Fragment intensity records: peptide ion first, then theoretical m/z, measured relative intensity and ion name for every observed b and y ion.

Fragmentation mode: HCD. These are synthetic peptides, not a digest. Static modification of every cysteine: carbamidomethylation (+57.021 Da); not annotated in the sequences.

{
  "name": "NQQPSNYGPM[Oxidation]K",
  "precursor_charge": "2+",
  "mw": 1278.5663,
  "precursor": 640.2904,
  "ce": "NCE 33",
  "ms2": [[147.113, 5, "y1"], [243.109, 67, "b2"], [294.148, 2, "y2"], [371.167, 30, "b3"], [391.201, 22, "y3"], [448.222, 32, "y4"], [455.210, 9, "y8^2"], [611.286, 14, "y5"], [725.329, 7, "y6"], [812.361, 11, "y7"], [909.413, 100, "y8"], [1037.472, 7, "y9"]]
}

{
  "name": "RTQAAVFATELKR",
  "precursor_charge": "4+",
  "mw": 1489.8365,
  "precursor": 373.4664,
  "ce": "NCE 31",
  "ms2": [[175.119, 42, "y1"], [193.611, 12, "b3^2"], [208.653, 2, "y3^2"], [229.130, 7, "b4^2"], [258.156, 24, "b2"], [264.648, 1, "b5^2"], [273.174, 3, "y4^2"], [288.836, 1, "y7^3"], [303.214, 11, "y2"], [323.698, 35, "y5^2"], [359.216, 39, "y6^2"], [386.215, 84, "b3"], [416.298, 29, "y3"], [432.751, 63, "y7^2"], [457.252, 100, "b4"], [482.285, 12, "y8^2"], [517.803, 3, "y9^2"], [528.289, 63, "b5"], [545.341, 35, "y4"], [627.357, 7, "b6"], [646.388, 82, "y5"], [717.425, 75, "y6"], [864.494, 29, "y7"]]
}

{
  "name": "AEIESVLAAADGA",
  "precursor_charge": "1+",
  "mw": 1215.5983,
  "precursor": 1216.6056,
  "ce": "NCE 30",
  "ms2": [[201.087, 61, "b2"], [314.171, 95, "b3"], [443.214, 74, "b4"], [475.215, 18, "y6"], [530.246, 48, "b5"], [588.299, 31, "y7"], [629.314, 100, "b6"], [742.398, 54, "b7"], [813.435, 61, "b8"], [884.472, 23, "b9"]]
}

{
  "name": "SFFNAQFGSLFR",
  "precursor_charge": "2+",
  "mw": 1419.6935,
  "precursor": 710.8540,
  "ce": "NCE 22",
  "ms2": [[175.119, 14, "y1"], [235.108, 57, "b2"], [322.187, 23, "y2"], [382.176, 32, "b3"], [435.271, 13, "y3"], [463.248, 1, "y8^2"], [496.219, 17, "b4"], [520.270, 5, "y9^2"], [522.303, 16, "y4"], [567.256, 39, "b5"], [579.325, 75, "y5"], [593.804, 100, "y10^2"], [667.338, 6, "y11^2"], [695.315, 17, "b6"], [726.393, 89, "y6"], [842.383, 13, "b7"], [854.452, 74, "y7"], [899.405, 3, "b8"], [925.489, 46, "y8"], [986.437, 3, "b9"], [1039.532, 53, "y9"], [1099.521, 2, "b10"], [1186.600, 30, "y10"], [1246.589, 3, "b11"]]
}

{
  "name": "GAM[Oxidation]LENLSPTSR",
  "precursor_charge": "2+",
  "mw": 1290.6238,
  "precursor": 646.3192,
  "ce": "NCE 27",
  "ms2": [[129.066, 1, "b2"], [175.119, 4, "y1"], [262.151, 4, "y2"], [276.101, 57, "b3"], [363.199, 3, "y3"], [389.185, 14, "b4"], [460.251, 74, "y4"], [518.228, 16, "b5"], [547.283, 100, "y5"], [582.290, 15, "y10^2"], [617.808, 1, "y11^2"], [632.271, 5, "b6"], [660.367, 33, "y6"], [745.355, 14, "b7"], [774.410, 69, "y7"], [832.387, 8, "b8"], [903.453, 57, "y8"], [1016.537, 40, "y9"], [1163.573, 1, "y10"]]
}

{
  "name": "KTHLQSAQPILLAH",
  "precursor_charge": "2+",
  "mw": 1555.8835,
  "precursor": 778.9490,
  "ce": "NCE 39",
  "ms2": [[156.077, 100, "y1"], [227.114, 37, "y2"], [340.198, 10, "y3"], [367.209, 4, "b3"], [383.714, 2, "b7^2"], [447.743, 12, "b8^2"], [453.282, 6, "y4"], [480.293, 4, "b4"], [496.270, 10, "b9^2"], [552.812, 3, "b10^2"], [608.352, 3, "b5"], [609.354, 2, "b11^2"], [663.419, 5, "y6"], [695.383, 2, "b6"], [766.421, 8, "b7"], [894.479, 23, "b8"], [991.532, 2, "b9"], [1104.616, 4, "b10"], [1217.700, 3, "b11"], [1330.784, 1, "b12"]]
}

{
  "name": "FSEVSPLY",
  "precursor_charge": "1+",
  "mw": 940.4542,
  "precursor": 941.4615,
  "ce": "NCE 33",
  "ms2": [[182.081, 4, "y1"], [235.108, 17, "b2"], [295.165, 34, "y2"], [364.150, 28, "b3"], [392.218, 100, "y3"], [463.219, 9, "b4"], [479.250, 37, "y4"], [550.251, 8, "b5"], [647.304, 4, "b6"], [760.388, 4, "b7"]]
}

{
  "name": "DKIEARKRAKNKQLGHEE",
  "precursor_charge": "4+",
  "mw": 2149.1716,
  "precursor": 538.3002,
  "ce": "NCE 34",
  "ms2": [[148.060, 20, "y1"], [277.103, 8, "y2"], [399.579, 7, "b10^3"], [414.162, 7, "y3"], [420.714, 6, "y7^2"], [437.593, 6, "b11^3"], [471.183, 11, "y4"], [480.292, 36, "b12^3"], [522.978, 31, "b13^3"], [555.648, 16, "y14^3"], [560.672, 12, "b14^3"], [584.267, 16, "y5"], [598.865, 10, "b10^2"], [625.366, 100, "b16^3"], [636.357, 50, "y16^3"], [655.886, 8, "b11^2"], [668.380, 19, "b17^3"], [712.326, 8, "y6"], [719.934, 9, "b12^2"]]
}